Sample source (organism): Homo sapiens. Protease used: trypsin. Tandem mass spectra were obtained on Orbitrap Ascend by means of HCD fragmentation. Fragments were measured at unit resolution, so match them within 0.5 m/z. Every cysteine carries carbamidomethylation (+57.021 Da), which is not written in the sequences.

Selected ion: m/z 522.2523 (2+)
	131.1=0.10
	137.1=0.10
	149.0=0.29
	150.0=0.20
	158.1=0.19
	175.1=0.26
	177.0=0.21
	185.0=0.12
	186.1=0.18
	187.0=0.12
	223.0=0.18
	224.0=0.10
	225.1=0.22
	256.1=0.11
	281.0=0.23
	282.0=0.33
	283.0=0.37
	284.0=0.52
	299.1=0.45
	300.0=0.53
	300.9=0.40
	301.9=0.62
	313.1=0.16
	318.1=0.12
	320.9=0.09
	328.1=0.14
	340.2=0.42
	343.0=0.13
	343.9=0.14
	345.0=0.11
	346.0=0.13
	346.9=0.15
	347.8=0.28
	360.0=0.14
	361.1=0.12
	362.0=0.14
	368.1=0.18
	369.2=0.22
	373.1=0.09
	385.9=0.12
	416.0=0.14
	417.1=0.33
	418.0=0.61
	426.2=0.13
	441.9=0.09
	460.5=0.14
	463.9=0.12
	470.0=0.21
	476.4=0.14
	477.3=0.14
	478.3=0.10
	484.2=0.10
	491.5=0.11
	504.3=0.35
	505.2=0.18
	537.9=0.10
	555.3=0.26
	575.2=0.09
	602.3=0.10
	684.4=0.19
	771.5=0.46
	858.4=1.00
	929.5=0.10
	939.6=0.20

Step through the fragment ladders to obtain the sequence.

The precursor at m/z 522.2523 with charge 2+ has a neutral mass of 1042.490 Da.

y series, read from the C-terminus, beginning at water plus a proton (19.018):
y ion 185.0: +166.0 = a gap, not read here
y ion 313.1: +128.1 = K/Q
y ion 426.2: +113.1 = L/I
y ion 555.3: +129.1 = E
y ion 684.4: +129.1 = E
y ion 771.5: +87.1 = S
y ion 858.4: +86.9 = S
y ion 929.5: +71.1 = A
Last y -> MH+ (whole peptide): 114.0 = N

The b series goes from the N-terminus, and its starting value is a proton (1.007):
b2 186.1: +185.1 = a gap (could be A + N, or G + K/Q, in either order)
b4 360.0: +173.9 = maybe S + S

So far the sequence reads NASSEEL(K/Q)[gap 166.0], with masses in place of the unread parts. Any L could be I.

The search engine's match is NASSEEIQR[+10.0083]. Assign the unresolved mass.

166.0: R[+10.0083], 166.109 by calculation
The whole peptide comes to 1042.492 Da, against 1042.490 measured.

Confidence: 0.99
Matched peaks: 158.1 a2 | 185.0 y1 | 186.1 b2 | 256.1 b3-NH3 | 313.1 y2 | 343.0 y5++ or b4-NH3 | 360.0 b4 | 426.2 y3 | 555.3 y4 | 684.4 y5 | 771.5 y6 | 858.4 y7 | 929.5 y8